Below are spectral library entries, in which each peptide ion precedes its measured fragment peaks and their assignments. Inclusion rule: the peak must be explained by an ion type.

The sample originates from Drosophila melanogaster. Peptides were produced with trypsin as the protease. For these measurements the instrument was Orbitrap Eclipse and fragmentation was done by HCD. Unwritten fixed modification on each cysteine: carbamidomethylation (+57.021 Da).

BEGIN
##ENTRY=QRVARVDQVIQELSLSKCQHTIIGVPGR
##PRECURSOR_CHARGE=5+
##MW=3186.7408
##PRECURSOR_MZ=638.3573
| Peak m/z | norm. int. | label |
| :-: | :-: | :-: |
| 173.128 | 132 | internal-LS-CO |
| 175.119 | 143 | y1 |
| 187.144 | 92 | internal-TI-CO |
| 201.123 | 115 | internal-LS |
| 215.139 | 115 | internal-TI |
| 312.167 | 81 | y3-NH3 |
| 329.193 | 337 | y3 |
| 413.238 | 241 | b7²⁺ |
| 477.268 | 175 | b8²⁺ |
| 485.283 | 528 | y5 |
| 526.802 | 341 | b9²⁺ |
| 583.343 | 406 | b10²⁺ |
| 598.367 | 646 | y6 |
| 634.753 | 190 | prec-H2O⁵⁺ |
| 634.953 | 318 | prec-NH3⁵⁺ |
| 647.373 | 437 | b11²⁺ |
| 683.376 | 110 | y12²⁺ |
| 711.451 | 311 | y7 |
| 711.894 | 999 | b12²⁺ |
| 726.891 | 294 | y13²⁺ |
| 768.436 | 233 | b13²⁺ |
| 783.430 | 160 | y14²⁺ |
| 792.757 | 121 | b20³⁺ |
| 802.946 | 211 | b14-H2O²⁺ |
| 811.952 | 256 | b14²⁺ |
| 812.503 | 228 | y8 |
| 817.944 | 109 | y15-H2O²⁺ |
| 818.446 | 143 | y15-H2O²⁺ iso1 |
| 826.949 | 342 | y15²⁺ |
END
Conf.: 0.99

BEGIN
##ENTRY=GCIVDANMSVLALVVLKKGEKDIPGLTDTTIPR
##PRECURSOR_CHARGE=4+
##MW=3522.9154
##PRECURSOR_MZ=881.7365
| Peak m/z | norm. int. | label |
| :-: | :-: | :-: |
| 185.165 | 95 | internal-IV-CO |
| 186.087 | 46 | internal-AN |
| 190.064 | 114 | a2 |
| 213.160 | 50 | internal-IV |
| 215.103 | 55 | internal-VD |
| 218.059 | 999 | b2 |
| 272.172 | 75 | y2 |
| 301.115 | 131 | internal-DAN |
| 303.149 | 41 | a3 |
| 328.187 | 60 | internal-IVD |
| 331.144 | 496 | b3 |
| 400.183 | 49 | internal-VDAN |
| 430.212 | 65 | b4 |
| 432.155 | 59 | internal-DANM |
| 535.796 | 132 | y10²⁺ |
| 587.352 | 194 | y5 |
| 702.378 | 46 | y6 |
| 803.425 | 92 | y7 |
| 870.977 | 80 | y16²⁺ |
| 888.528 | 54 | y25³⁺ |
| 932.208 | 43 | y26³⁺ |
| 935.024 | 80 | y17²⁺ |
| 970.222 | 58 | y27³⁺ |
| 970.556 | 125 | y27³⁺ iso1 |
| 973.531 | 96 | y9 |
| 991.567 | 75 | y18²⁺ |
| 993.901 | 65 | y28³⁺ |
| 994.235 | 131 | y28³⁺ iso1 |
| 1032.243 | 178 | y29³⁺ |
| 1041.101 | 150 | y19²⁺ |
| 1065.266 | 135 | y30³⁺ |
| 1070.583 | 949 | y10 |
| 1090.635 | 176 | y20²⁺ |
| 1147.176 | 213 | y21²⁺ |
| 1182.696 | 302 | y22²⁺ |
| 1239.237 | 361 | y23²⁺ |
| 1288.771 | 142 | y24²⁺ |
| 1298.694 | 125 | y12 |
| 1332.287 | 302 | y25²⁺ |
| 1397.807 | 88 | y26²⁺ |
| 1426.787 | 56 | y13 |
| 1454.828 | 54 | y27²⁺ |
| 1547.862 | 41 | y29²⁺ |
| 1612.854 | 153 | y15 |
| 1740.945 | 74 | y16 |
END
Conf.: 0.99

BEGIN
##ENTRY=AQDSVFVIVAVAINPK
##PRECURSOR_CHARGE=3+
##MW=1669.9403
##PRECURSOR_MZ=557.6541
| Peak m/z | norm. int. | label |
| :-: | :-: | :-: |
| 143.118 | 248 | internal-VA-CO |
| 147.112 | 149 | y1 |
| 171.113 | 227 | internal-VA |
| 183.076 | 87 | b2-NH3 |
| 185.165 | 262 | internal-VI-CO |
| 200.103 | 116 | b2 |
| 213.159 | 139 | internal-VI |
| 228.134 | 106 | internal-IN |
| 242.150 | 105 | internal-AVA |
| 244.093 | 81 | internal-QD |
| 244.165 | 627 | y2 |
| 247.143 | 101 | internal-VF |
| 270.181 | 83 | internal-VAV |
| 299.170 | 81 | internal-AIN |
| 341.181 | 135 | y3-NH3 |
| 341.219 | 84 | internal-VAVA |
| 355.234 | 94 | internal-AVAI |
| 358.209 | 416 | y3 |
| 449.204 | 136 | internal-DSVF |
| 471.293 | 281 | y4 |
| 483.219 | 137 | b5-H2O |
| 542.329 | 694 | y5 |
| 641.397 | 770 | y6 |
| 648.298 | 210 | b6 |
| 712.434 | 999 | y7 |
| 729.355 | 147 | b7-H2O |
| 730.344 | 127 | b7-NH3 |
| 747.366 | 439 | b7 |
| 811.501 | 481 | y8 |
| 860.449 | 236 | b8 |
| 924.587 | 163 | y9 |
END
Conf.: 0.99

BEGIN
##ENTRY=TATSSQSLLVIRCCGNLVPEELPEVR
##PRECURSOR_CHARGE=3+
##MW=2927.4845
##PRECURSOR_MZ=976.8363
| Peak m/z | norm. int. | label |
| :-: | :-: | :-: |
| 173.092 | 77 | b2 |
| 173.128 | 35 | internal-SL-CO |
| 175.118 | 40 | y1 |
| 200.139 | 25 | internal-NL-CO |
| 201.123 | 17 | internal-SL |
| 216.097 | 22 | internal-SQ |
| 227.102 | 34 | internal-PE |
| 228.134 | 29 | internal-NL |
| 256.129 | 22 | b3-H2O |
| 274.140 | 33 | b3 |
| 274.187 | 80 | y2 |
| 343.160 | 30 | b4-H2O |
| 356.146 | 21 | internal-PEE |
| 430.193 | 26 | b5-H2O |
| 469.229 | 24 | internal-PEEL |
| 483.256 | 41 | y4-NH3 |
| 484.756 | 91 | y8²⁺ |
| 500.282 | 70 | y4 |
| 613.366 | 90 | y5 |
| 645.284 | 18 | b7-H2O |
| 742.409 | 73 | y6 |
| 758.367 | 20 | b8-H2O |
| 865.919 | 18 | b16-H2O²⁺ |
| 871.450 | 78 | y7 |
| 874.923 | 18 | b16²⁺ |
| 889.461 | 22 | b9 |
| 914.444 | 79 | y15²⁺ |
| 931.467 | 32 | b17²⁺ |
| 950.494 | 17 | y8-H2O |
| 968.504 | 999 | y8 |
| 970.987 | 93 | y16²⁺ |
| 1020.521 | 114 | y17²⁺ |
| 1067.572 | 100 | y9 |
| 1077.063 | 134 | y18²⁺ |
| 1133.605 | 86 | y19²⁺ |
| 1177.122 | 156 | y20²⁺ |
| 1180.657 | 29 | y10 |
| 1232.643 | 29 | y21-NH3²⁺ |
| 1241.151 | 80 | y21²⁺ |
| 1257.713 | 20 | b12 |
| 1284.667 | 84 | y22²⁺ |
| 1351.721 | 19 | y12 |
| 1378.705 | 58 | y24²⁺ |
| 1933.004 | 21 | a18 |
| 1960.997 | 39 | b18 |
END
Conf.: 0.99